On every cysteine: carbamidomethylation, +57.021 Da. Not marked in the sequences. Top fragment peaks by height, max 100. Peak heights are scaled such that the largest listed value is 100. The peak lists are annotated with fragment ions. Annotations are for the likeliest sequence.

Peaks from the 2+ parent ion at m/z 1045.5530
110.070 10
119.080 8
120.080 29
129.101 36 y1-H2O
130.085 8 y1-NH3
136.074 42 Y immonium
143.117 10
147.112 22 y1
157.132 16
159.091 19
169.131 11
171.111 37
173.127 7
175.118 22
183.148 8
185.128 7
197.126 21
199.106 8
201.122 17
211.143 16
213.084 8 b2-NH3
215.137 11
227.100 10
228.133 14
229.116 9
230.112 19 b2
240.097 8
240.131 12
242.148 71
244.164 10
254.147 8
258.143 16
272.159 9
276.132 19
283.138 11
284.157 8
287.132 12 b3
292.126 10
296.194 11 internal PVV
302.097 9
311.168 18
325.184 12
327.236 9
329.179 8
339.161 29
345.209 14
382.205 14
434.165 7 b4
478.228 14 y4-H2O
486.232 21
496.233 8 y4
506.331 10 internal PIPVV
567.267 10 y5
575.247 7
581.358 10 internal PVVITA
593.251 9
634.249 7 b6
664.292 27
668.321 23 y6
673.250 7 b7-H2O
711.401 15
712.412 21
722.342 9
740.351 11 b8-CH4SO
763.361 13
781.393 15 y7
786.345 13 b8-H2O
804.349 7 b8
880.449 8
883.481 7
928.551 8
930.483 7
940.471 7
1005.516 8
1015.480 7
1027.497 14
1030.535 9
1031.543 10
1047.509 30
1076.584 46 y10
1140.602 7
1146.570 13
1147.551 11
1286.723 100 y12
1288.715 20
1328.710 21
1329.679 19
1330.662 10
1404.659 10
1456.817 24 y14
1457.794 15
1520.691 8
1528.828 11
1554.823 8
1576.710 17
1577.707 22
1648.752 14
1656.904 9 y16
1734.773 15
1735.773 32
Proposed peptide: TQGM(ox)EAGLPIPVVITAYADK - strong, 90%
Mods: oxidation on M4; Theoretical neutral mass: 2089.0765 Da; Error: +7.1 ppm; Bonds covered: 11 of 19; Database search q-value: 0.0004; Neutral mass: 2089.091 Da; Stretches of unproven order: T1-Q2, E5-A6, G7-L8, P9-I10, P11-V13, Y17-D19
Another precursor seems to contribute: VAAISAGDEEVGNLVADAMEK, charge 2, m/z 1045.01; its peaks: 171.111 (b2) | 242.148 (b3) | 593.251 (y5) | 664.292 (y6) | 763.361 (y7) | 1047.509 (y10) | 1146.570 (y11) | 1404.659 (y13) | 1576.710 (y15) | 1734.773 (y17)

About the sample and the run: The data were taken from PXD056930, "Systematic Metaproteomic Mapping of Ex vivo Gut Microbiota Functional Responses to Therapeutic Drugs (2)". Recorded for this sample: organism: human gut metagenome; material: feces (ex vivo cultured gut microbiota). Protease for the digest: trypsin. Mass spectrometer: Orbitrap Exploris 480. Fragmentation method: HCD.